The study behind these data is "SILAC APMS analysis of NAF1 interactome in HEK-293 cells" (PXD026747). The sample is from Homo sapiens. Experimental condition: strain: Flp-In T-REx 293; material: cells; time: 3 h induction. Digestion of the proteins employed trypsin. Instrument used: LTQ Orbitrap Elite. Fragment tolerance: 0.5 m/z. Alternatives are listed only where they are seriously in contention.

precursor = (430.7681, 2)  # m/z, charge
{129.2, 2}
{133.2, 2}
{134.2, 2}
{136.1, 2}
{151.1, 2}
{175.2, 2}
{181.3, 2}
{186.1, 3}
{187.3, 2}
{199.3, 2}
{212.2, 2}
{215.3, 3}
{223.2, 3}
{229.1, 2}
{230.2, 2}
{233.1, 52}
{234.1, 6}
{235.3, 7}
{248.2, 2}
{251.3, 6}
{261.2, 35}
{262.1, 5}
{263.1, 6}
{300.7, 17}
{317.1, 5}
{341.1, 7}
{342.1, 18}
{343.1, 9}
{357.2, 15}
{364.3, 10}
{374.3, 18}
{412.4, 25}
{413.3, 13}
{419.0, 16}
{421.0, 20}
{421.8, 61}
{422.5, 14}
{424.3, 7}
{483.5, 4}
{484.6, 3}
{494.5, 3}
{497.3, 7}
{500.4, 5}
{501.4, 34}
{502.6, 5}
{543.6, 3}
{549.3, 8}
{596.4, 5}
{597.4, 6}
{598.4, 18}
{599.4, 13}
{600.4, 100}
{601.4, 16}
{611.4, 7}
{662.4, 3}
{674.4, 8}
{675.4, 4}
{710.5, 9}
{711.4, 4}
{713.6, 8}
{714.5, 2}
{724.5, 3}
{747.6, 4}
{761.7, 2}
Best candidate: FLVHNVK(+4), high, 99%
Modifications: a SILAC label on K7 | Monoisotopic mass: 859.5218 Da | Error: -0.2 ppm | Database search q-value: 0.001 | Taxon: Homo sapiens | Residues whose order the peaks leave open: none
Ion assignments:
  133.2 y1-H2O+
  233.1 a2+
  261.2 b2+
  300.7 y5++
  357.2 y6++
  364.3 y3+
  421.8 prec-H2O++
  497.3 b4+
  501.4 y4+
  600.4 y5+
  601.4 y5+ isotope
  611.4 b5+
  710.5 b6+
  711.4 b6+ isotope